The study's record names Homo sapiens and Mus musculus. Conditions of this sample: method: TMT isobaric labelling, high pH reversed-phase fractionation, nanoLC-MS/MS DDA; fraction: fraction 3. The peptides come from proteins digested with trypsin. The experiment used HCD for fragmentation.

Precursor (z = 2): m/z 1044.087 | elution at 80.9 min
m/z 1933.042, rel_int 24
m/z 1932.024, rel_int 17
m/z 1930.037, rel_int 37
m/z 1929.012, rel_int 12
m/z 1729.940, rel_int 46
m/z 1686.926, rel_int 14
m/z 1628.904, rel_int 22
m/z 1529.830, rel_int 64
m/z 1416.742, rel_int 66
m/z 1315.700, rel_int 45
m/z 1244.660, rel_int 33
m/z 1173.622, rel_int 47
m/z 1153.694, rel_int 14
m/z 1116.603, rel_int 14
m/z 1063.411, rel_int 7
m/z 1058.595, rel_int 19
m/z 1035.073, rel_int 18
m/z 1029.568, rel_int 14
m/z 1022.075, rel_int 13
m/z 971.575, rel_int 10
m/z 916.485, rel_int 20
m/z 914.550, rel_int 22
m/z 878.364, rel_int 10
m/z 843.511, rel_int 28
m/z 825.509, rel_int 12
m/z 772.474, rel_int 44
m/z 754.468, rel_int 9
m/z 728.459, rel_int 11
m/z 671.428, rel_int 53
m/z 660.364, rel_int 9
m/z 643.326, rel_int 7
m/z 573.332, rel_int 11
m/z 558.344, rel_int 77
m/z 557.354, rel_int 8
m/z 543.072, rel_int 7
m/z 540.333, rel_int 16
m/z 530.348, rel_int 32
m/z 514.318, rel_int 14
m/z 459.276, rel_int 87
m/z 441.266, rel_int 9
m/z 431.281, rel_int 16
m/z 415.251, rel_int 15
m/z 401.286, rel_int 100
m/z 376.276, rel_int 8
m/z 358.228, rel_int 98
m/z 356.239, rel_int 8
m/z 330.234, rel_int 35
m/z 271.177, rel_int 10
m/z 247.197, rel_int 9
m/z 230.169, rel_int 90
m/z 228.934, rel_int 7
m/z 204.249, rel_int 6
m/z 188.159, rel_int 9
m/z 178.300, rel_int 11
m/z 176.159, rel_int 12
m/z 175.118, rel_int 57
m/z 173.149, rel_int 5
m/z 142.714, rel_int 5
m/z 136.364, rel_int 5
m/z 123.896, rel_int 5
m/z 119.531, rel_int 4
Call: [TMT6plex]-QTVLTAAGSIGQASGDLLR
How sure: almost certain
Mods: a TMT 6/10/11-plex tag on the N-terminus | Elemental formula: C86[13C]4H156N25[15N]O30 | Calculated monoisotopic mass: 2086.1585 Da | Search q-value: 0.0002 | Measured neutral mass: 2086.159 Da | Order taken from the database: G11-A13, G15-D16
Annotation:
401.286 y3
358.228 b1
230.169 tag ion
459.276 b2
558.344 b3
1416.742 y15
1529.830 y16
175.118 y1
671.428 b4
1173.622 y12
1729.940 y18
1315.700 y14
772.474 b5
330.234 a1
1244.660 y13
530.348 a3
843.511 b6
914.550 b7
1628.904 y17
916.485 y9
1058.595 b9
1035.073 precursor-H2O++
431.281 a2
540.333 b3-H2O
415.251 int TVLT
1029.568 y10
1116.603 y11
825.509 b6-H2O
573.332 y5
271.177 y2-NH3
971.575 b8
754.468 b5-H2O
441.266 b2-H2O
660.364 y6